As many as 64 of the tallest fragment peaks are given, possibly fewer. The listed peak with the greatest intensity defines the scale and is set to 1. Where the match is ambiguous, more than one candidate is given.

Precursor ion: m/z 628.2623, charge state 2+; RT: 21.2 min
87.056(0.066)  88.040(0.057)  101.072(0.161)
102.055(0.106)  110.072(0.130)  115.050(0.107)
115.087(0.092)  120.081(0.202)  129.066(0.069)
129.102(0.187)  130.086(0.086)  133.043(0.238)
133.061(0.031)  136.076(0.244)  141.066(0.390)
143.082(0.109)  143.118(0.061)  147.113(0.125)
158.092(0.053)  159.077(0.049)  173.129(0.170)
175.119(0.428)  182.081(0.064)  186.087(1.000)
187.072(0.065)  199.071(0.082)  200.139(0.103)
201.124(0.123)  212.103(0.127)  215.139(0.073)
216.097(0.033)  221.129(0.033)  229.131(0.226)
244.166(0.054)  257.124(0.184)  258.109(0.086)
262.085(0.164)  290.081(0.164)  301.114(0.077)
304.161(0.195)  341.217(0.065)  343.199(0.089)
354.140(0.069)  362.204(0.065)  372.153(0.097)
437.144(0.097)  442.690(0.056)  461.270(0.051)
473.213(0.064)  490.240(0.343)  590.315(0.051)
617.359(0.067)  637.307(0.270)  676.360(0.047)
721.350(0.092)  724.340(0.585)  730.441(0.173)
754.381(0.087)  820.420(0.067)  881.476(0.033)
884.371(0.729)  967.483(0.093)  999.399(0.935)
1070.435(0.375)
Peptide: GGAADC[+57.0215]SFWER (0.99)
PTMs: carbamidomethylation on C6 | Molecular formula: C53H74N16O18S | Calculated monoisotopic mass: 1254.5088 Da | Taxon: Homo sapiens | Neutral mass: 1254.510 Da | Order not fixed by the main ion series: none
Assignments:
| m/z | ion |
|---|---|
| 87.056 | a2 |
| 88.040 | Imm-D |
| 101.072 | internal GA-CO |
| 102.055 | Imm-E |
| 115.050 | b2 |
| 115.087 | internal AA-CO |
| 120.081 | Imm-F |
| 129.066 | internal GA |
| 133.043 | Imm-C(cam) |
| 143.082 | internal AA |
| 158.092 | a3 |
| 159.077 | internal AD-CO |
| 175.119 | y1 |
| 186.087 | b3 |
| 187.072 | internal AD |
| 229.131 | a4 |
| 257.124 | b4 |
| 258.109 | internal AAD |
| 304.161 | y2 |
| 354.140 | b5-H2O |
| 372.153 | b5 |
| 442.690 | y6^2+ |
| 473.213 | y3-NH3 |
| 490.240 | y3 |
| 637.307 | y4 |
| 724.340 | y5 |
| 884.371 | y6 |
| 999.399 | y7 |
| 1070.435 | y8 |
Likely co-fragmented peptide: C[+57.0215]EFVMEVTNK (2+, m/z 628.79): y1 147.113, b2 290.081, y3 362.204, y4 461.270, y5 590.315, y6 721.350, y7 820.420

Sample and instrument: The biological material was derived from Homo sapiens. Conditions of this sample: run type: fraction series; strain: Hep3B; material: cells; health: hepatocellular carcinoma; method: Q Exactive, data-dependent LC-MS/MS; fraction: fraction 24. Peptides were fragmented with HCD.